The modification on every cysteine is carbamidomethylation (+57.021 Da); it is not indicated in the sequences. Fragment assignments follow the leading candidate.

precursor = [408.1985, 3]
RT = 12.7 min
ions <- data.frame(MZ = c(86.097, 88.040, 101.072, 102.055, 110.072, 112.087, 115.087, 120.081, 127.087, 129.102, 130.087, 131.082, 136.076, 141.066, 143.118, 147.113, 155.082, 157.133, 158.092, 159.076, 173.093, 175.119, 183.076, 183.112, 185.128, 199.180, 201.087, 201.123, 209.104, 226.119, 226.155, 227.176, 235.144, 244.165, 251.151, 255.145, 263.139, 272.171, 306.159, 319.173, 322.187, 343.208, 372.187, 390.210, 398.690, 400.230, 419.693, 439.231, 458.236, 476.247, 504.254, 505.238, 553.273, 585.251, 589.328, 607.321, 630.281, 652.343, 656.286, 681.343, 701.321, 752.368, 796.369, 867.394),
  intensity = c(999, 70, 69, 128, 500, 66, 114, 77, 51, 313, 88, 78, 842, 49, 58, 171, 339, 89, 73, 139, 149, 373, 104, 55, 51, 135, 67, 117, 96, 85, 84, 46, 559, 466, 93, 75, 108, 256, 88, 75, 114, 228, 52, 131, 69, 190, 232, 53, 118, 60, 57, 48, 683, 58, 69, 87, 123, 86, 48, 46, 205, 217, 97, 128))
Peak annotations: 86.097 [imm. L/I] | 88.040 [imm. D] | 102.055 [a1+] | 110.072 [imm. H] | 112.087 [imm. R-NH3] | 158.092 [y1-NH3+] | 173.093 [a2+] | 175.119 [y1+] | 183.076 [b2-H2O+] | 201.087 [b2+] | 255.145 [y2-NH3+] | 272.171 [y2+] | 322.187 [int. ALH] | 343.208 [y3+] | 419.693 [y8++] | 458.236 [y4+] | 504.254 [b5-H2O+] | 630.281 [y6+] | 701.321 [y7+]
First choice: EAALHAGDDAPR, probability 99%
Theoretical neutral mass: 1221.5738 Da
Precursor error: -0.1 ppm
Share of listed intensity explained: 37%
Bond coverage: 8 of 11
Species: Myxococcus xanthus
Order taken from the database: E1-A2, A3-L4, G7-D8

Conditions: Species of origin: Myxococcus xanthus DK 1622. The peptides come from proteins digested with trypsin. Spectra from Q Exactive.